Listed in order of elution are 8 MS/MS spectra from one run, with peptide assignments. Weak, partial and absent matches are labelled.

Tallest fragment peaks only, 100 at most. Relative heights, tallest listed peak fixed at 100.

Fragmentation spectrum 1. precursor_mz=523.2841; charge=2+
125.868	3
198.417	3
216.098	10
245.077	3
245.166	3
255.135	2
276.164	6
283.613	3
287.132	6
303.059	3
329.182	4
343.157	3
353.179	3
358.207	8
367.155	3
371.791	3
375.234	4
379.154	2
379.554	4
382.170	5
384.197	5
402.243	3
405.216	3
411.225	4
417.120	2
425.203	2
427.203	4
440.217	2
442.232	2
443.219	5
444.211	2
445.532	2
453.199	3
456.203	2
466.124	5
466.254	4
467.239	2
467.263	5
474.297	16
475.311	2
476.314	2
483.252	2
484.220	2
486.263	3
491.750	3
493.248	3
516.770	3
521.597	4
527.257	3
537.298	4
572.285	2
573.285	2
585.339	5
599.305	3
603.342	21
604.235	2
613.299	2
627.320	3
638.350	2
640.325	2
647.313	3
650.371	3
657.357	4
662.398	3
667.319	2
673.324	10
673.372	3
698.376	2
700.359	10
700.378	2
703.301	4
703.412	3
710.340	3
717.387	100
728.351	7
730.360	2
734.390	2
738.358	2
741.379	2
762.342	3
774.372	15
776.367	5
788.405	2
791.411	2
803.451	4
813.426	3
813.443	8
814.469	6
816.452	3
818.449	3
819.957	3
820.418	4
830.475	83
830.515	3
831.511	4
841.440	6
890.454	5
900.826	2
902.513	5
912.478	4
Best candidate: [Carbamidomethyl]-SAINEVVTR
P(correct): 75%
Next best: another sequence or form - 25%
Observed mass: 1044.554 Da
Peaks accounted for: y2 = 276.164, y3 = 375.234, y4 = 474.297, y5 = 603.342, y6 = 717.387, y7 = 830.475, b2 = 216.098, b3 = 329.182, b4 = 443.219, y3-NH3 = 358.207, y5-H2O = 585.339, y6-NH3 = 700.359, y7-NH3 = 813.443, int. NEV = 343.157, int. NEVV = 442.232

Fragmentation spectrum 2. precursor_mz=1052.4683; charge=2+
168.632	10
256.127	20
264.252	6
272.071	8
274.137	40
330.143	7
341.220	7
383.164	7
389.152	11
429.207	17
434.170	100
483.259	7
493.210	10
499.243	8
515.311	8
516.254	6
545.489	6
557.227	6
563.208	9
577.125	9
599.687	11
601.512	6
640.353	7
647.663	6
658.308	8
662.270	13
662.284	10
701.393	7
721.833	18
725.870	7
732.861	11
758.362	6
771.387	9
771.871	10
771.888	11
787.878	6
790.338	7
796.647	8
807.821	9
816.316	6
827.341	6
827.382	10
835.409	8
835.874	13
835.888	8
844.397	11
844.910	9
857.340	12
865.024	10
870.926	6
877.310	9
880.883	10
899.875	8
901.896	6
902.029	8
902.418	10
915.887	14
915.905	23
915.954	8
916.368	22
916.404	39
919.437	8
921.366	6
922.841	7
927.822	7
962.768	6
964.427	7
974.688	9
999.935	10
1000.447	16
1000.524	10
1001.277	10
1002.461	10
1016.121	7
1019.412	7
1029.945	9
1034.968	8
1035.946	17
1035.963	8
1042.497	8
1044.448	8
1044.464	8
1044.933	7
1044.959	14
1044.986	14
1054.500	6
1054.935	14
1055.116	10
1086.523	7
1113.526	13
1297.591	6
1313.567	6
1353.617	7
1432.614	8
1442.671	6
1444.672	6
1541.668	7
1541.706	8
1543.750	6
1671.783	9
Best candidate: HPH[Carbamidomethyl]DIIDDINSGAVEC[Carbamidomethyl]PAS
P(correct): 25%
Next best: H[Carbamidomethyl]PHDIIDDINSGAVEC[Carbamidomethyl]PAS - 15%; [Carbamidomethyl]-HPHDIIDDINSGAVEC[Carbamidomethyl]PAS - 10%; another sequence or form - 50%
The site of the modification is ambiguous.
Observed mass: 2102.922 Da
Peaks accounted for, taking the likeliest candidate: y3 = 274.137, y4 = 434.170, y5 = 563.208, y6 = 662.284, y8 = 790.338, b3 = 429.207, b8 = 1000.447, b9 = 1113.526, b13 = 1442.671, b13++ = 721.833, b14 = 1541.706, b15++ = 835.888, b16++ = 915.905, b17++ = 964.427, b18++ = 999.935, y3-H2O = 256.127, b11-NH3 = 1297.591, b12-H2O = 1353.617, b15-NH3++ = 827.382, b16++ iso1 = 916.404

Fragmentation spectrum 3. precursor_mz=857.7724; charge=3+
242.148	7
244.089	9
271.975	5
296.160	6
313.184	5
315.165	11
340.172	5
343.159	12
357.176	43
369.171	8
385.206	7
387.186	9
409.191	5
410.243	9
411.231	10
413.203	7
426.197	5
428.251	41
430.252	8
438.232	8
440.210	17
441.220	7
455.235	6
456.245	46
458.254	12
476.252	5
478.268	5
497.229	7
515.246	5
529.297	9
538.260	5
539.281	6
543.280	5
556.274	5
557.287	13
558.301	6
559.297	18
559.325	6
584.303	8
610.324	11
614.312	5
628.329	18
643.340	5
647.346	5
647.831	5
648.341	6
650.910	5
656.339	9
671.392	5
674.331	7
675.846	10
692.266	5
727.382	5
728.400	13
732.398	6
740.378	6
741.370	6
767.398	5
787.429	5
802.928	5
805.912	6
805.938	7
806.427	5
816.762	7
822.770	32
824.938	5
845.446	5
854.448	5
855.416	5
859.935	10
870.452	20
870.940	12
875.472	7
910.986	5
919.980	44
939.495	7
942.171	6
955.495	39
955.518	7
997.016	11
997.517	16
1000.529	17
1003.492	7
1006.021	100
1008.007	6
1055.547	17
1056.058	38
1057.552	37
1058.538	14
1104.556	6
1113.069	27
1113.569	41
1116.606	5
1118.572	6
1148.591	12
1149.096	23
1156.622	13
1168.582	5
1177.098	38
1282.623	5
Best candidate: LGADVTAVEFLGH[Carbamidomethyl]VGGVGIDMEISK
P(correct): 25%
Next best: LGADVTAVEFLGHVGGVGIDM[Carbamidomethyl]EISK - 5%; another sequence or form - 70%
The site of the modification is ambiguous.
Observed mass: 2570.295 Da
Peaks accounted for, taking the likeliest candidate: y19++ = 1008.007, y20++ = 1058.538, b3 = 242.148, b4 = 357.176, b5 = 456.245, b6 = 557.287, b7 = 628.329, b10 = 1003.492, b11 = 1116.606, b22++ = 1113.069, y4-H2O = 458.254, b5-H2O = 438.232, b6-H2O = 539.281, b7-H2O = 610.324, b18-H2O++ = 859.935, a5 = 428.251, a6 = 529.297, b22++ iso1 = 1113.569

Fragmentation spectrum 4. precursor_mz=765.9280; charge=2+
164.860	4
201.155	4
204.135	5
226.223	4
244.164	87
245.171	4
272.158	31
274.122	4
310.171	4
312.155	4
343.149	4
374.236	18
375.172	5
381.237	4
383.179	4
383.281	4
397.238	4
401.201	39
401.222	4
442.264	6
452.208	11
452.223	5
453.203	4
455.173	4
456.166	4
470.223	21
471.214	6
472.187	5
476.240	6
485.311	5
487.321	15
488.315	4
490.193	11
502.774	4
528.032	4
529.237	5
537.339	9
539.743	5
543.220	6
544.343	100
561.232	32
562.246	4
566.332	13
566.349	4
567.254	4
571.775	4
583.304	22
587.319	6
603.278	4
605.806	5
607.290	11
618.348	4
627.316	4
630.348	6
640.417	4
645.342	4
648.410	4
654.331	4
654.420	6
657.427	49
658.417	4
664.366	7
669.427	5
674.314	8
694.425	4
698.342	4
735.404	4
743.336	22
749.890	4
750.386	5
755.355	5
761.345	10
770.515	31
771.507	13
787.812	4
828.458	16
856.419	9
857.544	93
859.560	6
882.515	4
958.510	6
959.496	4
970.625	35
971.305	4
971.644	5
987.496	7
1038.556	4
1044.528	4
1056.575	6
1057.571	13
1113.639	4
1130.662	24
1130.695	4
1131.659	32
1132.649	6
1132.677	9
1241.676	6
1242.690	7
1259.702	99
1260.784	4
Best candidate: [Carbamidomethyl]-TIEC[Carbamidomethyl]ISLIGLAVGK
P(correct): 45%
Next best: another sequence or form - 55%
Observed mass: 1529.841 Da
Peaks accounted for: y2 = 204.135, y4 = 374.236, y5 = 487.321, y6 = 544.343, y7 = 657.427, y8 = 770.515, y9 = 857.544, y10 = 970.625, y11 = 1130.662, y12 = 1259.702, y12++ = 630.348, b2 = 272.158, b3 = 401.201, b4 = 561.232, b5 = 674.314, b6 = 761.345, b9 = 1044.528, y11-NH3 = 1113.639, y12-H2O = 1241.676, y12-NH3 = 1242.690, b4-H2O = 543.220, b6-H2O = 743.336, b7-H2O = 856.419, a2 = 244.164, int. C[Carbamidomethyl]I = 274.122, int. EC[Carbamidomethyl]IS = 490.193, y11 iso1 = 1131.659

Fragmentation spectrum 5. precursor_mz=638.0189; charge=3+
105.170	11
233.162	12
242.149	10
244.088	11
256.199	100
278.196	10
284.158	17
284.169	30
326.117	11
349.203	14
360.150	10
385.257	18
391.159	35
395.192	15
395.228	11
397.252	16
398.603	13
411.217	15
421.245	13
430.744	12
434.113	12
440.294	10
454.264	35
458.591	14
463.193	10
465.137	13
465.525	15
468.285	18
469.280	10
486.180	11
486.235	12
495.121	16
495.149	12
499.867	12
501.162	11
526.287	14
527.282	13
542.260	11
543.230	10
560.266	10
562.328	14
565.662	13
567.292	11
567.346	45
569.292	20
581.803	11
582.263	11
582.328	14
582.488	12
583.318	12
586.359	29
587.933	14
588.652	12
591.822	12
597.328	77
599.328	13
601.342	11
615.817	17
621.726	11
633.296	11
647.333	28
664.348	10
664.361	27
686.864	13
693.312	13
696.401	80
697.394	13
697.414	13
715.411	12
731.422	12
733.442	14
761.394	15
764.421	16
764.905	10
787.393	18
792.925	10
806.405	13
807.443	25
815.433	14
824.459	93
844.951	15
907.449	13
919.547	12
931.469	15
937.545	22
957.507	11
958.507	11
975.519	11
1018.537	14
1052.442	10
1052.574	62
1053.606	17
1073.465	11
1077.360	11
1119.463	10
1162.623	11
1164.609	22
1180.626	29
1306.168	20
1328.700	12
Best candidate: none found
Observed mass: 1911.035 Da

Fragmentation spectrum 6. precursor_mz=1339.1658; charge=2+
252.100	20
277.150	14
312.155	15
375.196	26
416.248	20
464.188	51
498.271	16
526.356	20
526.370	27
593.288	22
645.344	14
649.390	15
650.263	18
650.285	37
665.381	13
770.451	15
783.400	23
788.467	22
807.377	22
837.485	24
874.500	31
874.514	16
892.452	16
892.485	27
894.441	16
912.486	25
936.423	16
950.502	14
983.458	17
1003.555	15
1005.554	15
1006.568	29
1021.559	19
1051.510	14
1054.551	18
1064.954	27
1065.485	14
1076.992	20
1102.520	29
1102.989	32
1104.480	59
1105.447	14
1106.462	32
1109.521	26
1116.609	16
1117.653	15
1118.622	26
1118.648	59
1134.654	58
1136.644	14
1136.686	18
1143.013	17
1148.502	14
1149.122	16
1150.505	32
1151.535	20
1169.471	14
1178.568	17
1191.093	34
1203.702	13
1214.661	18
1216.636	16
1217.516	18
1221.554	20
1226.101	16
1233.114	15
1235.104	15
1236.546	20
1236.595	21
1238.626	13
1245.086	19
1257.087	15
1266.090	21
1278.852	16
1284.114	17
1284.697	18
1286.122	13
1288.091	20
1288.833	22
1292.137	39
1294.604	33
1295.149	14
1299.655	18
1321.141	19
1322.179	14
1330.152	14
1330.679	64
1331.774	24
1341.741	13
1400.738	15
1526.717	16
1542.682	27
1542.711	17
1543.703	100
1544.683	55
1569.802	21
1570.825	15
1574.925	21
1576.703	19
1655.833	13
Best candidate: LVSLIFNSFLPVNQ[Deamidated]PEEVWC[Carbamidomethyl]ER
P(correct): 40%
Next best: LVSLIFNSFLPVN[Deamidated]QPEEVWC[Carbamidomethyl]ER - 20%; another sequence or form - 40%
The site of the modification is ambiguous.
Observed mass: 2676.317 Da
Peaks accounted for, taking the likeliest candidate: y3 = 464.188, y4 = 650.263, y8 = 1104.480, y12 = 1543.703, y20++ = 1233.114, b5 = 526.356, b8 = 874.500, b9 = 1021.559, b10 = 1134.654, b7-NH3 = 770.451, b9-H2O = 1003.555, b11-NH3 = 1214.661, p-H2O++ = 1330.152, p-NH3++ = 1330.679

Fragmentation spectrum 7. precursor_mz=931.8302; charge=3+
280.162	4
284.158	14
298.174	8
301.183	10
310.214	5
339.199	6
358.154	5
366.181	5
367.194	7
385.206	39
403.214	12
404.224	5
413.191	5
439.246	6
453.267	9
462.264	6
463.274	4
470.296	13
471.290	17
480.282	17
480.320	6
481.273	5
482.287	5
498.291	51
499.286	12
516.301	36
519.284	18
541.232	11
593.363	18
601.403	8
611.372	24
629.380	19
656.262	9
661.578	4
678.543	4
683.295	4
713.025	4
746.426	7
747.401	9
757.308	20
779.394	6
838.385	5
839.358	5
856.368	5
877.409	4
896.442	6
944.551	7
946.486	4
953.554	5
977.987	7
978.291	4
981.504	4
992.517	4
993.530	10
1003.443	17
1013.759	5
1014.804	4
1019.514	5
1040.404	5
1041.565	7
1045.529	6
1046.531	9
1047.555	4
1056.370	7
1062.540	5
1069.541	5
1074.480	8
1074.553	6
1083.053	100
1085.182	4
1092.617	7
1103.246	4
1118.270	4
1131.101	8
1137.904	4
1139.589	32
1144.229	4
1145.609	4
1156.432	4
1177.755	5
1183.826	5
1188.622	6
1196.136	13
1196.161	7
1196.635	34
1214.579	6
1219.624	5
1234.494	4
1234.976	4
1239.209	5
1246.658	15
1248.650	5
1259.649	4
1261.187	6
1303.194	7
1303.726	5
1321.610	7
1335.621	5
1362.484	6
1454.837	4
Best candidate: STLTLIPLLGVHEVVFAFVTDEHAQG
P(correct): 90%
Calculated monoisotopic mass: 2792.4749 Da | Observed mass: 2792.469 Da | Specificity: one end was not made by the enzyme | Residues whose order the peaks leave open: S1-T2, P7-L8, L9-F16, E22-G26
Peaks accounted for: y5 = 541.232, y6 = 656.262, y7 = 757.308, y8 = 856.368, y9 = 1003.443, y10 = 1074.480, y18++ = 977.987, y20++ = 1083.053, y21++ = 1139.589, y22++ = 1196.136, y23++ = 1246.658, y24++ = 1303.194, b4 = 403.214, b5 = 516.301, b6 = 629.380, y8-NH3 = 839.358, y20-NH3++ = 1074.553, b3-H2O = 284.158, b4-H2O = 385.206, b5-H2O = 498.291, b6-H2O = 611.372, int. FAF = 366.181, y22++ iso1 = 1196.635

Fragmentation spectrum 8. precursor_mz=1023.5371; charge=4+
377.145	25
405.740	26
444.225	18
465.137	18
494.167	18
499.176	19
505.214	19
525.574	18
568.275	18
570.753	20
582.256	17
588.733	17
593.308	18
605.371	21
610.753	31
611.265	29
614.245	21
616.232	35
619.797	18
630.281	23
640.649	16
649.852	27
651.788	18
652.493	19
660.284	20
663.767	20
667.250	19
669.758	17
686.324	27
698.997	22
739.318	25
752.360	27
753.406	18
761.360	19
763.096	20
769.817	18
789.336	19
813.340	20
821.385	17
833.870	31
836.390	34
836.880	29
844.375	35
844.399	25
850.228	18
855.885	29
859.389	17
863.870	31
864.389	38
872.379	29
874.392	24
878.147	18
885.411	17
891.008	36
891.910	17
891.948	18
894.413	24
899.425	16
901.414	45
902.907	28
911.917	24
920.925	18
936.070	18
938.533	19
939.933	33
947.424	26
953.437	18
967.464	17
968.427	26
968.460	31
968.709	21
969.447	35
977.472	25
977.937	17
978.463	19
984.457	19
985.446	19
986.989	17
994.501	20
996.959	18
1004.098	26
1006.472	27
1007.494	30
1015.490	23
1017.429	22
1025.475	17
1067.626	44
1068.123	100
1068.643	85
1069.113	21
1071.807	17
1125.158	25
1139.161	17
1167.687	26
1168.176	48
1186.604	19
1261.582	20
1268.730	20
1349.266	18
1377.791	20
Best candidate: MYSSFQVMYTVGYSLSLGALLLALAILGGLSKLH[Carbamidomethyl]C[Carbamidomethyl]TR
P(correct): 35%
Next best: another sequence or form - 65%
Observed mass: 4090.119 Da
Peaks accounted for: y4 = 630.281, y10++ = 593.308, y11++ = 649.852, y20++ = 1067.626, y22++ = 1167.687, y25++ = 1349.266, y26++ = 1377.791, b5 = 616.232, y17-NH3++ = 938.533, y20++ iso1 = 1068.123

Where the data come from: The analysed material came from Homo sapiens. The sample: strain: FreeStyle 293-F; material: cells; treatment: vehicle (DMSO); time: 10 min. The proteins were cleaved with trypsin.